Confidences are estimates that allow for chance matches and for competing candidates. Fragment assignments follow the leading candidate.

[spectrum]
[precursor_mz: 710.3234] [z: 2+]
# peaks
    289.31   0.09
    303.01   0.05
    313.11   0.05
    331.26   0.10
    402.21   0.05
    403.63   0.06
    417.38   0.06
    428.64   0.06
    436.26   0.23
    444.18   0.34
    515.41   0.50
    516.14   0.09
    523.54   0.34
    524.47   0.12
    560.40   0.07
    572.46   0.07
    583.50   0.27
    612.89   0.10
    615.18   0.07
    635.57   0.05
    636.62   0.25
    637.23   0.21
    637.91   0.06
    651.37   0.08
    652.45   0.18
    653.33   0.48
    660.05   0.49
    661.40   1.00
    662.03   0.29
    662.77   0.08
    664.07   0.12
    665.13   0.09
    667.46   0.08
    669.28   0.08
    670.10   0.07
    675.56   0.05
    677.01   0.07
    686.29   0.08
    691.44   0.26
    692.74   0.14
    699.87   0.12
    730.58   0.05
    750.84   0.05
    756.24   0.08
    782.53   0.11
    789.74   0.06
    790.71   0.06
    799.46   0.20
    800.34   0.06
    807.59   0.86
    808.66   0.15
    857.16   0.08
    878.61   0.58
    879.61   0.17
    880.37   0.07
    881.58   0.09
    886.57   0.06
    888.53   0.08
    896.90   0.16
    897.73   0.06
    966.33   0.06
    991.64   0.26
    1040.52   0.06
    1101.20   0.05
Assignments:
289.31 → y2 +NR
436.26 → y3 +F
523.54 → y4 +S
636.62 → y5 +L
807.59 → y7 +GN
878.61 → y8 +A
991.64 → y9 +L
653.33 → y11++ +S[+79.9663]F
331.26 → b4-H3PO4
444.18 → b5-H3PO4
515.41 → b6-H3PO4
572.46 → b7-H3PO4
652.45 → b7-H2O
686.29 → b8-H3PO4
799.46 → b9-H3PO4
886.57 → b10-H3PO4
661.40 → prec-H3PO4++
800.34 → b9-H3PO4 isotope
808.66 → y7 isotope
Candidates:
1. GGS[+79.9663]FLAGNLSFNR: 0.99
Elemental formula: C59H91N18O21P; Theoretical neutral mass: 1418.6344 Da; Precursor error: -1.5 ppm; Intensity explained: 56%; Precursor neutral mass: 1418.632 Da; Order not shown by the fragments: S3-F4, G7-N8, N12-R13

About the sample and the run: The material is from Arabidopsis thaliana. The sample: strain: Columbia-0; genotype: wild type; time: 10 d growth, 5 min treatment; medium: modified Murashige and Skoog liquid medium with 1% sucrose; extract: soluble fraction, phosphopeptides enriched by TiO2; fraction: SCX fraction 4. Run on LTQ Orbitrap. Fragments were measured at unit resolution, so match them within 0.5 m/z.